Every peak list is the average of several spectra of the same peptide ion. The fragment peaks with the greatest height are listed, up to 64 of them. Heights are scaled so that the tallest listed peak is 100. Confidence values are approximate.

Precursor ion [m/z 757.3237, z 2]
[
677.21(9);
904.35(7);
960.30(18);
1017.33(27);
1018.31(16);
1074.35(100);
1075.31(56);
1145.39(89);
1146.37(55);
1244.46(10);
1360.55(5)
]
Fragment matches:
y(10)	1074.35
y(11)	1145.39
y(10) isotope	1075.31
y(11) isotope	1146.37
y(9)	1017.33
y(8)	960.30
y(9) isotope	1018.31
y(12)	1244.46
y(5)	677.21
Ranked matches:
- GPDVAGGGPEDEEER (0.90)
Mods: none | Molecular formula: C60H92N18O28 | Calculated monoisotopic mass: 1512.6328 Da | Explained intensity: 97% | Bond coverage: 6 of 14

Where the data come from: Sample species: Zea mays. The technique used to fragment the peptides was HCD. Fragment masses are of low resolution, good to about 0.5 m/z.